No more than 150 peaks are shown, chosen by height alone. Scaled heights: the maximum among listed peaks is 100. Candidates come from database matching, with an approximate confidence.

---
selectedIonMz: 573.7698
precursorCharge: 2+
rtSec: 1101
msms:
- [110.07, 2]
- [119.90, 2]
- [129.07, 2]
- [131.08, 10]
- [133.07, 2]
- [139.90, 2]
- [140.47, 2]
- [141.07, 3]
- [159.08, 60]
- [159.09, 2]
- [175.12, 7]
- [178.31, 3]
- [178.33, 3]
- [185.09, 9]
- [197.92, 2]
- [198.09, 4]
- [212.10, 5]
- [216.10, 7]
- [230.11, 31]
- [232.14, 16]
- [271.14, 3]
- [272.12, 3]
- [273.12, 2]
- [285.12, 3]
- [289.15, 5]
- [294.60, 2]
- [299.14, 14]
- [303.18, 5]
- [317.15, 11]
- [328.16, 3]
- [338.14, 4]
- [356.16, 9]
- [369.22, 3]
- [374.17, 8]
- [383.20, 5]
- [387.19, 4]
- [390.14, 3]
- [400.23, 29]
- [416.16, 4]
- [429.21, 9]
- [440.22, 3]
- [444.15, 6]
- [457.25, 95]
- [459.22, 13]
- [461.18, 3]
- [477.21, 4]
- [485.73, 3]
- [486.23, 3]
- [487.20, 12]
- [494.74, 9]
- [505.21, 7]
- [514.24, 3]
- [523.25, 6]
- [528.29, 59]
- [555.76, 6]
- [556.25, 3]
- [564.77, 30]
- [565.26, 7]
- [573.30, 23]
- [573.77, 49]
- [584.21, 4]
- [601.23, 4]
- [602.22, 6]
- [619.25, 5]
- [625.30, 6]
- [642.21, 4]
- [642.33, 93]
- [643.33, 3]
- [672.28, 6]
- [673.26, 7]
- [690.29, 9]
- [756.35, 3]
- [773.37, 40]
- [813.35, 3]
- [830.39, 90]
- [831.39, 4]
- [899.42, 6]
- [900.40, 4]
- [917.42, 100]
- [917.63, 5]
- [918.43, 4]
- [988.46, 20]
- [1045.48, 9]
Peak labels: y10 at 917.42 | y5 at 457.25 | y7 at 642.33 | y9 at 830.39 | b2 at 159.08 | y6 at 528.29 | prec^2 at 573.77 | y8 at 773.37 | b3 at 230.11 | prec-18^2 at 564.77 | y4 at 400.23 | y11 at 988.46 | y2 at 232.14 | b4-18 at 299.14 | y10^2 at 459.22 | b6-18 at 487.20 | b4 at 317.15 | a2 at 131.08 | b8 at 690.29 | y11^2 at 494.74 | b5-18 at 356.16 | y12 at 1045.48 | b5 at 374.17 | b6 at 505.21 | y1 at 175.12 | prec-17^2 at 565.26 | b8-17 at 673.26 | GAS internal at 216.10 | b8-18 at 672.28 | y12^2 at 523.25 | y10-18 at 899.42 | b7-17 at 602.22 | y7-17 at 625.30 | b3-18 at 212.10 | y4-17 at 383.20 | y3 at 303.18 | a4 at 289.15 | b7 at 619.25 | y8^2 at 387.19 | a6 at 477.21 | b7-18 at 601.23 | GAS-18 internal at 198.09 | y10 13C at 918.43 | y10-17 at 900.40 | y9 13C at 831.39 | y7 13C at 643.33 | y11-18^2 at 485.73 | y5-17 at 440.22 | y12-18^2 at 514.24 | y11-18^2 13C at 486.23 | SGMN internal at 390.14 | b2-18 at 141.07 | y8-17 at 756.35 | GA internal at 129.07
Best hit: TGASGMNAGPAGR
Confidence in the match: very strong, 99%
PTMs: none
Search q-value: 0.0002
Measured neutral mass: 1145.525 Da

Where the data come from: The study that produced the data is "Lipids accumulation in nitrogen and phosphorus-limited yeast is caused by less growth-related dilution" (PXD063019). Organisms in this study: Yarrowia lipolytica and Rhodotorula toruloides. Sample conditions: strain: IFO0880; material: cells; method: label-free data-dependent acquisition, Orbitrap Fusion Lumos. The protease here was trypsin. Which fragmentation method? HCD.